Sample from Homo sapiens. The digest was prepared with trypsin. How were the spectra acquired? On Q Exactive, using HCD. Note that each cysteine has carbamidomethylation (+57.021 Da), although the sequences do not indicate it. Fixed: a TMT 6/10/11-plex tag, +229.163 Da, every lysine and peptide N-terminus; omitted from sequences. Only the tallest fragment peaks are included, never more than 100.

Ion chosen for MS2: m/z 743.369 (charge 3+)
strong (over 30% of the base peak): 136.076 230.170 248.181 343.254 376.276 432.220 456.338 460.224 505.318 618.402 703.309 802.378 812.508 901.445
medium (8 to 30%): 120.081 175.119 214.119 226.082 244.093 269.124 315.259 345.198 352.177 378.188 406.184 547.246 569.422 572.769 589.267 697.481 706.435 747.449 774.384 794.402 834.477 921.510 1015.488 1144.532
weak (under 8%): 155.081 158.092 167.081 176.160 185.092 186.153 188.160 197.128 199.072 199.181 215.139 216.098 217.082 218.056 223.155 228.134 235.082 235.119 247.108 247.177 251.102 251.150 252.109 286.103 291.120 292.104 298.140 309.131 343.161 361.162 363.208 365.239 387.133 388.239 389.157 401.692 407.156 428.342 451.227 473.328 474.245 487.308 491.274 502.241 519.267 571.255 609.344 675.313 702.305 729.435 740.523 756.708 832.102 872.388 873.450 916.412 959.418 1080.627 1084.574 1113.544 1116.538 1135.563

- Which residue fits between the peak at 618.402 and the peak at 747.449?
  The gap equals 129.047 and corresponds to glutamate (E), which has a residue mass of 129.043.

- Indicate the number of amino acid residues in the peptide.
  15 amino acid residues.

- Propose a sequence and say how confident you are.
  {"DN[Deamidated]ENVVNEYSSELEK": 0.99}

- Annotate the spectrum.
  tag ion at 230.170 | b(5) at 802.378 | y(1) at 376.276 | b(4) at 703.309 | y(2) at 505.318 | b(2) at 460.224 | y(3) at 618.402 | b(6) at 901.445 | immonium Y at 136.076 | a(5) at 774.384 | y(6) at 921.510 | b(8) at 1144.532 | y(5) at 834.477 | b(7) at 1015.488 | b(3) at 589.267 | b(1) at 345.198 | y(4) at 747.449 | y(7) at 1084.574 | y(2)-H2O at 487.308 | a(4) at 675.313 | a(6) at 873.450 | y(4)-H2O at 729.435 | internal NEY at 407.156 | a(8) at 1116.538 | internal ENV at 343.161 | b(3)-H2O at 571.255

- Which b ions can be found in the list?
  b1, b2, b3, b4, b5, b6, b7 and b8.

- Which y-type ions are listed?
  y1, y2, y3, y4, y5, y6 and y7.

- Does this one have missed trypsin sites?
  It has none.